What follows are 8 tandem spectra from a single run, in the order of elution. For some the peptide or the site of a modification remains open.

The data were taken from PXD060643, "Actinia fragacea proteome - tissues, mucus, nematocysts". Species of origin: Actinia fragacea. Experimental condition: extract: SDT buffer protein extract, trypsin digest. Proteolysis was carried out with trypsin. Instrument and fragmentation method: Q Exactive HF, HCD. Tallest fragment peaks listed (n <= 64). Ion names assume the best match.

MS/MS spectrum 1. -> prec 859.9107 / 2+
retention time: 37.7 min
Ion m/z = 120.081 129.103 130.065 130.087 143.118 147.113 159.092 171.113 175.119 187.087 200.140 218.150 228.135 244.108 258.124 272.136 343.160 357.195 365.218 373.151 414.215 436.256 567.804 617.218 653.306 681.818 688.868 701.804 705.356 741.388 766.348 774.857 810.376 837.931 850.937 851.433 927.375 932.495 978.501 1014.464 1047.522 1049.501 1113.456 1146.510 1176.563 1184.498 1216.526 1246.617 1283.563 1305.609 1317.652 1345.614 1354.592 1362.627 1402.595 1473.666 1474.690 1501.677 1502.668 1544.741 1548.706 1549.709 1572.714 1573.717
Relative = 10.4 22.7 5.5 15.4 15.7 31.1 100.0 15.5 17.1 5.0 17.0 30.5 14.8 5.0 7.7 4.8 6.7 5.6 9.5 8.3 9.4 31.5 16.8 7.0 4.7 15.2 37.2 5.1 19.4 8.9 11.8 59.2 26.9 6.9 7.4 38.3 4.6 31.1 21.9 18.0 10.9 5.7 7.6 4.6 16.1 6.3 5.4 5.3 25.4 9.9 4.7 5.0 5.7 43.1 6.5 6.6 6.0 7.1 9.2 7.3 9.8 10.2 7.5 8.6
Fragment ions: 147.11: y(1), 218.15: y(2), 365.22: y(3), 436.26: y(4), 705.36: y(7), 932.50: y(9), 1047.52: y(10), 1176.56: y(11), 1305.61: y(12), 653.31: y(12)++, 1362.63: y(13), 681.82: y(13)++, 1548.71: y(14), 774.86: y(14)++, 810.38: y(15)++, 171.11: b(2), 357.20: b(3), 414.22: b(4), 1014.46: b(9), 1283.56: b(12), 1354.59: b(13), 1501.68: b(14), 1572.71: b(15), 129.10: y(1)-H2O, 130.09: y(1)-NH3, 200.14: y(2)-H2O, 1345.61: y(13)-NH3, 766.35: y(14)-NH3++, 143.12: a(2), 1473.67: a(14), 244.11: int. WG, 258.12: int. AW, 373.15: int. WGE, 120.08: F immonium, 159.09: W immonium, 1502.67: b(14) isotope, 1549.71: y(14) isotope, 1573.72: b(15) isotope
Assignment: VAWGEEDARPGDAFAK (0.99)
Modified residues: none

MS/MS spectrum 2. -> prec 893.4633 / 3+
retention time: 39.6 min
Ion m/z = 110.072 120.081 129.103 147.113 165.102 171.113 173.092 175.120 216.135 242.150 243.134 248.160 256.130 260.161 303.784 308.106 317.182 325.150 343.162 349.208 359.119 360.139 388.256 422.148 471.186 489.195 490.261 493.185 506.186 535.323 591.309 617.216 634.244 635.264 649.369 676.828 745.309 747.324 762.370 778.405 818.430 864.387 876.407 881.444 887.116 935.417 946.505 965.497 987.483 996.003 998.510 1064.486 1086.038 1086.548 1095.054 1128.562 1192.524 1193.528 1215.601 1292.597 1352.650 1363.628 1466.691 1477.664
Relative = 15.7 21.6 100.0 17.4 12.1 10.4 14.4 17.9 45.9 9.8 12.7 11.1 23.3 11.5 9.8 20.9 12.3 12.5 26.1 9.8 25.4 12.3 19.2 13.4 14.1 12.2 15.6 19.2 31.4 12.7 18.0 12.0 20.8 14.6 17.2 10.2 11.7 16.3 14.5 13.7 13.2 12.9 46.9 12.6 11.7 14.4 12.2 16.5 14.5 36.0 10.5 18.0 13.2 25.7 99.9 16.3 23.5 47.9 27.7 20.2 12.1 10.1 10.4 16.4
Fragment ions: 147.11: y(1), 248.16: y(2), 349.21: y(3), 591.31: y(6), 818.43: y(8), 965.50: y(9), 1128.56: y(10), 1215.60: y(11), 1352.65: y(12), 676.83: y(12)++, 1466.69: y(13), 996.00: y(18)++, 1095.05: y(20)++, 173.09: b(2), 987.48: b(18)++, 129.10: y(1)-H2O, 1086.04: y(20)-H2O++, 1086.55: y(20)-NH3++, 256.13: b(3)-H2O, 343.16: b(4)-H2O, 490.26: b(10)-H2O++, 887.12: parent-H2O+++, 317.18: int. TSK, 110.07: H immonium, 120.08: F immonium
Assignment: ATTSKPTPVNLTNHSYFNLGGQTTK with an M+1 precursor (0.99)
Modified residues: none

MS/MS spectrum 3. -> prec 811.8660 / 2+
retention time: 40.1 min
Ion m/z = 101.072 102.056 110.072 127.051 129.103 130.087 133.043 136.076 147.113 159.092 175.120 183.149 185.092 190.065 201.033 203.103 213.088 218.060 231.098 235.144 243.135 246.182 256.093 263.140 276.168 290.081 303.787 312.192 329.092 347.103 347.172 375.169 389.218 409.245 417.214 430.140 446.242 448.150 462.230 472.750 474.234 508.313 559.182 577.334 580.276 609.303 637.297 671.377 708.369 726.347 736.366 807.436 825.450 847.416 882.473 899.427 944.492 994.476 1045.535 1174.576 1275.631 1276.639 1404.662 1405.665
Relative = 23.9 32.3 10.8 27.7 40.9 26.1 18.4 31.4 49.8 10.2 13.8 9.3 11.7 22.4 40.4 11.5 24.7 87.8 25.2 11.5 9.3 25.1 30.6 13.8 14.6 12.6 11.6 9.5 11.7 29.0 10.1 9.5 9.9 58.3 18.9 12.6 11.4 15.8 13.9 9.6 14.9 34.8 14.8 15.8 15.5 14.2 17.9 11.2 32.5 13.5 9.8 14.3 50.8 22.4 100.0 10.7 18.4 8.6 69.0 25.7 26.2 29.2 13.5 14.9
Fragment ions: 147.11: y(1), 246.18: y(2), 409.25: y(3), 508.31: y(4), 671.38: y(5), 825.45: y(7), 882.47: y(8), 1045.54: y(9), 1174.58: y(10), 1275.63: y(11), 1404.66: y(12), 218.06: b(2), 347.10: b(3), 448.15: b(4), 129.10: y(1)-H2O, 130.09: y(1)-NH3, 329.09: b(3)-H2O, 430.14: b(4)-H2O, 559.18: b(5)-H2O, 190.07: a(2), 203.10: int. ET-CO, 213.09: int. ET-H2O, 231.10: int. ET, 235.14: int. YV-CO, 263.14: int. YV, 290.08: int. C[+57.0215]E, 375.17: int. YGPG, 417.21: int. PGYV, 580.28: int. PGYVY, 102.06: E immonium, 133.04: C(cam) immonium, 136.08: Y immonium, 1276.64: y(11) isotope, 1405.67: y(12) isotope
Assignment: GC[+57.0215]ETEYGPGYVYVK with an M+1 precursor (0.99)
Modified residues: carbamidomethylation on C2

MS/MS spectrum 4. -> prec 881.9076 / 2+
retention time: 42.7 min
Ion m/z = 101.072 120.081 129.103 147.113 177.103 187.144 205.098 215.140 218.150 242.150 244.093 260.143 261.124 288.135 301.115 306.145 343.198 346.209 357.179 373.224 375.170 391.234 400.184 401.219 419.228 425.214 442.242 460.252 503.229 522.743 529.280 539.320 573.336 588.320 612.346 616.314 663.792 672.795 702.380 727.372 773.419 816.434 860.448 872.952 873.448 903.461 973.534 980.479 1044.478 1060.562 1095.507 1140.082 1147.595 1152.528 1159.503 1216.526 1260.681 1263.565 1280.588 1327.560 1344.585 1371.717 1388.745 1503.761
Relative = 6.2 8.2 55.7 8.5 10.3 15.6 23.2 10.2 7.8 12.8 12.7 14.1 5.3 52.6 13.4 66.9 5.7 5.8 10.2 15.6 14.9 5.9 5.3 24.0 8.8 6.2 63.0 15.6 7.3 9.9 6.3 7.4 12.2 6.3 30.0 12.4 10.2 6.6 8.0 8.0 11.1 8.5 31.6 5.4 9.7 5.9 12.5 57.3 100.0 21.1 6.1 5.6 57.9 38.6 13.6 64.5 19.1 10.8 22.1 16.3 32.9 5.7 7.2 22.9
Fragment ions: 442.24: y(4), 612.35: y(6), 727.37: y(7), 1044.48: y(10), 522.74: y(10)++, 1159.50: y(11), 1216.53: y(12), 1344.59: y(13), 672.80: y(13)++, 205.10: b(2), 306.15: b(3), 419.23: b(4), 425.21: y(4)-NH3, 980.48: y(10)-CH4SO, 1095.51: y(11)-CH4SO, 1152.53: y(12)-CH4SO, 1280.59: y(13)-CH4SO, 1327.56: y(13)-NH3, 663.79: y(13)-H2O++, 288.14: b(3)-H2O, 401.22: b(4)-H2O, 529.28: b(5)-H2O, 177.10: a(2), 391.23: a(4), 187.14: int. TI-CO, 215.14: int. TI, 242.15: int. IQ, 301.12: int. QGD, 343.20: int. TIQ, 101.07: Q immonium, 120.08: F immonium
Assignment: GFTIQGDP[+15.9949]GM[+15.9949]DGLP[+15.9949]GPR (0.70)

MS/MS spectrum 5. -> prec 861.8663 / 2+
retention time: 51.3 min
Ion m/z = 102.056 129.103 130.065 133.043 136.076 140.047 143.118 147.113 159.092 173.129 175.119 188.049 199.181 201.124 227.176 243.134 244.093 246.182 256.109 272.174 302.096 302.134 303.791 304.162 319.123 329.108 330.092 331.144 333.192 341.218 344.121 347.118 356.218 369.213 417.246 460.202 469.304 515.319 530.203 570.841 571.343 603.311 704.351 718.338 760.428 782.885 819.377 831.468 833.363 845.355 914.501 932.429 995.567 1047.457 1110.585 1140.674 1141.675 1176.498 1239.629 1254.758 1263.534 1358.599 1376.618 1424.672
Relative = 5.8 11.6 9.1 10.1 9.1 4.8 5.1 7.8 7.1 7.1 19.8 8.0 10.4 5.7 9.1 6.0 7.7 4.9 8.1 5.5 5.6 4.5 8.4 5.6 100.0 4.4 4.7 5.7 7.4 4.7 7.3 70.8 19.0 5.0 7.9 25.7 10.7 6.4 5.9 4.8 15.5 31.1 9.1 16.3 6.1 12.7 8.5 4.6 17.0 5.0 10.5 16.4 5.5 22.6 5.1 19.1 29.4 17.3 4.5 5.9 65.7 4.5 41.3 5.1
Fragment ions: 175.12: y(1), 417.25: y(3), 603.31: y(5), 718.34: y(6), 833.36: y(7), 932.43: y(8), 1047.46: y(9), 1176.50: y(10), 1263.53: y(11), 1376.62: y(12), 347.12: b(2), 460.20: b(3), 1358.60: y(12)-H2O, 329.11: b(2)-H2O, 133.04: a(1), 319.12: a(2), 173.13: int. LS-CO, 201.12: int. LS, 243.13: int. VE[+14.0157], 302.10: int. DGE, 102.06: E immonium, 159.09: W immonium
Assignment: C[+57.0215]WLSEDVDDGEVE[+14.0157]R (0.45); C[+57.0215]WLSEDVDDGE[+14.0157]VER (0.35)
The peaks do not settle the modification site.

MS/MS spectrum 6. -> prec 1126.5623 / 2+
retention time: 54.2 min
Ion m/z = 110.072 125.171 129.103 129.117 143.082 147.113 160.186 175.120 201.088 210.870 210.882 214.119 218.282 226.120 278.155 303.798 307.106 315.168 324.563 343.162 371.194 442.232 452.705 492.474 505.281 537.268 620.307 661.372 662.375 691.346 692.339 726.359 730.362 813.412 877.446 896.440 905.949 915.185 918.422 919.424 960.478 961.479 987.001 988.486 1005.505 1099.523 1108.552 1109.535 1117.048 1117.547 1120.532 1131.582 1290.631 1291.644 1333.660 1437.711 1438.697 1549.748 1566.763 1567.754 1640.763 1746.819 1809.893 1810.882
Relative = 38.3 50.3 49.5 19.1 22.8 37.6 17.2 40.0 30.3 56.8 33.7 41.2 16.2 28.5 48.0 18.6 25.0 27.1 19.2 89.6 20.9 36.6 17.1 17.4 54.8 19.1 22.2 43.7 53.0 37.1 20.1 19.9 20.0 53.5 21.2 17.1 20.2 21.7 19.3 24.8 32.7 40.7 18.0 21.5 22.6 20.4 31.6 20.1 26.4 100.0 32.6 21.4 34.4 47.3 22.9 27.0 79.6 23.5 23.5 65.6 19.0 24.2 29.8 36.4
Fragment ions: 147.11: y(1), 278.16: y(2), 505.28: y(4), 620.31: y(5), 691.35: y(6), 877.45: y(8), 1005.51: y(9), 1120.53: y(10), 1290.63: y(12), 1437.71: y(13), 1566.76: y(14), 143.08: b(2), 214.12: b(3), 343.16: b(4), 442.23: b(5), 813.41: b(8), 960.48: b(9), 129.10: y(1)-H2O, 988.49: y(9)-NH3, 896.44: y(16)-NH3++, 315.17: a(4), 1117.05: parent-NH3++, 371.19: int. AAEV, 961.48: b(9) isotope, 1117.55: parent-NH3++ isotope, 1291.64: y(12) isotope, 1567.75: y(14) isotope
Assignment: AAAEVNKEFGLDQSVADNIMK with an M+2 precursor (0.99)
Modified residues: none

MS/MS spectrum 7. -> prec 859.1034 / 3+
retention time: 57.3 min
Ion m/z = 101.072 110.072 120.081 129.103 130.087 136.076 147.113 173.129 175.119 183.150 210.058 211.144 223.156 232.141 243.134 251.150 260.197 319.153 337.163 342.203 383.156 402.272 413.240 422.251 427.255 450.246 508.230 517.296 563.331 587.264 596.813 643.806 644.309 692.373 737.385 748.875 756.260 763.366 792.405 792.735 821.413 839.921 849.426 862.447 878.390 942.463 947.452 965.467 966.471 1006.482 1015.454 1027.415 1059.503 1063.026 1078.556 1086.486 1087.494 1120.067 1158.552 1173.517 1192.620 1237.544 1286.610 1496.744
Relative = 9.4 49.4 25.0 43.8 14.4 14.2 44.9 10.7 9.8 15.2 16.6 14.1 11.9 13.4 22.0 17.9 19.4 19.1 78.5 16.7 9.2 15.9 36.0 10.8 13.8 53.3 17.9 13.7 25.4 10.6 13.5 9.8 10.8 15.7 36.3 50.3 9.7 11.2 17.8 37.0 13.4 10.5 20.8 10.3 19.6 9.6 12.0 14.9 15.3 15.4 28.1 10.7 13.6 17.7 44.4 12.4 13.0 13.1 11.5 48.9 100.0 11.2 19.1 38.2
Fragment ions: 147.11: y(1), 260.20: y(2), 402.27: y(4), 517.30: y(5), 763.37: y(7), 878.39: y(8), 1015.45: y(9), 508.23: y(9)++, 1086.49: y(10), 1173.52: y(11), 587.26: y(11)++, 1286.61: y(12), 643.81: y(12)++, 1496.74: y(14), 748.88: y(14)++, 1006.48: y(19)++, 1063.03: y(20)++, 792.41: y(22)+++, 337.16: b(3), 450.25: b(4), 563.33: b(5), 692.37: b(6), 821.41: b(7), 965.47: b(9), 1078.56: b(10), 129.10: y(1)-H2O, 130.09: y(1)-NH3, 319.15: b(3)-H2O, 947.45: b(9)-H2O, 422.25: a(4), 183.15: int. LP-CO, 211.14: int. LP, 223.16: int. HL-CO, 243.13: int. LE, 251.15: int. HL, 101.07: Q immonium, 110.07: H immonium, 644.31: y(12)++ isotope, 792.74: y(22)+++ isotope, 966.47: b(9) isotope, 1087.49: y(10) isotope
Assignment: AQHLLEESGLPLISAHDMDDAAIK with an M+1 precursor (0.99)
Modified residues: none

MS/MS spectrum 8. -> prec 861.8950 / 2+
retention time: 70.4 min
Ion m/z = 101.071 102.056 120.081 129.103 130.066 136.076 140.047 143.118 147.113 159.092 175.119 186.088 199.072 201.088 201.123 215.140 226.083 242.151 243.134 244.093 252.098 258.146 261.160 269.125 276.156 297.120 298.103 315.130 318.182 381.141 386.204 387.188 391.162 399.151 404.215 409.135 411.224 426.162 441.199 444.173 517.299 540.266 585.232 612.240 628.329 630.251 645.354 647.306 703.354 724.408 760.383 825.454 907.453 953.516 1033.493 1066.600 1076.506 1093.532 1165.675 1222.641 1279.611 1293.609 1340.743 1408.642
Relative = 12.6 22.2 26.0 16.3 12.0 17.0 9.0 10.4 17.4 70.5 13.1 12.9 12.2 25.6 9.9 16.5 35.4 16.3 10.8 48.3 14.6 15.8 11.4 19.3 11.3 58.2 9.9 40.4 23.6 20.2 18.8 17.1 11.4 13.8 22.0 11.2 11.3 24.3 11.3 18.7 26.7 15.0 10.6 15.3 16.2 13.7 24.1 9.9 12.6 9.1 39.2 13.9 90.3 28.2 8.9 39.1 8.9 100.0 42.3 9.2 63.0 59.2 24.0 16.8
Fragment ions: no ion series assigned
Assignment: no reliable match